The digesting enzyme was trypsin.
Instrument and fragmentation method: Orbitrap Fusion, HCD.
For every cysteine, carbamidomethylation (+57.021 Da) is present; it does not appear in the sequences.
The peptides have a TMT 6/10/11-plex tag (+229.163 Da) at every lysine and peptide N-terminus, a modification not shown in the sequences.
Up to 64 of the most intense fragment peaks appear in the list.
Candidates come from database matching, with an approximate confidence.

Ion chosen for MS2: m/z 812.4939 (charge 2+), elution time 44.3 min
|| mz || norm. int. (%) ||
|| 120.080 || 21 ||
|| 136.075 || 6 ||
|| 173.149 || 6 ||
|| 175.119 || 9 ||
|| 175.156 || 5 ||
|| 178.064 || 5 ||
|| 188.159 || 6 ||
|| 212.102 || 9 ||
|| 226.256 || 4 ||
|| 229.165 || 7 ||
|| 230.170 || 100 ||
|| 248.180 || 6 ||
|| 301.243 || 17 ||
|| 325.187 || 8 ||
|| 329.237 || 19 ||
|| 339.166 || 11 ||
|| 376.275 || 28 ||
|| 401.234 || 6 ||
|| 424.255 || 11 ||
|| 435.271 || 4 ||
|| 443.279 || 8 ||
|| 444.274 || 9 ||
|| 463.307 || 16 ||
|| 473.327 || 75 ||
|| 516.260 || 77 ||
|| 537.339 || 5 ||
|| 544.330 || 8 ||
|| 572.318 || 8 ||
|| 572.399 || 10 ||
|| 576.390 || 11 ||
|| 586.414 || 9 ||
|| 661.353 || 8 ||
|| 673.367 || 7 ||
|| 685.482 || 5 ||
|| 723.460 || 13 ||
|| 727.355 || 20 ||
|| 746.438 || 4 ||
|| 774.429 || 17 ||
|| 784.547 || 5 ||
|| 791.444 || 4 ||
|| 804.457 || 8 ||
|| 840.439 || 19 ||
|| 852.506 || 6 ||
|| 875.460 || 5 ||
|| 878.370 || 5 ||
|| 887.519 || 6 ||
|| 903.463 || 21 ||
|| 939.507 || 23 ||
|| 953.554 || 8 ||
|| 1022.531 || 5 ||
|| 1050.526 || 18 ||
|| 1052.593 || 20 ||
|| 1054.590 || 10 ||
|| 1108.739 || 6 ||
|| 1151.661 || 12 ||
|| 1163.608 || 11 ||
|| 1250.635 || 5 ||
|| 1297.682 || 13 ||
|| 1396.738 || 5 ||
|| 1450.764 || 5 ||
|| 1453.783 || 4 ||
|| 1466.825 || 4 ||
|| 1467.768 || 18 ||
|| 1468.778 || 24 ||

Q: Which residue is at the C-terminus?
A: Lysine (K).

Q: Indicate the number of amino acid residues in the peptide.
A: It has 11 residues.

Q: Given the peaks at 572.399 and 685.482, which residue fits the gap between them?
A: Gap: 113.083 | Match: leucine or isoleucine (L/I) | Residue mass: 113.084

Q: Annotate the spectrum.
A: 230.170 whole tag | 325.187 int. PNI | 376.275 y_1 | 401.234 b_2 | 424.255 int. PNIV | 473.327 y_2 | 516.260 b_3 | 537.339 int. PNIVI | 572.399 y_3 | 685.482 y_4 | 727.355 b_5 | 784.547 y_5 | 840.439 b_6 | 939.507 b_7 | 1052.593 b_8 | 1151.661 b_9

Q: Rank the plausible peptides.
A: GNDPNIVIVPK (almost certain)

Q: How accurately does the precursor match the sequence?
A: Error in ppm: -1.8 (calculated m/z 812.4953).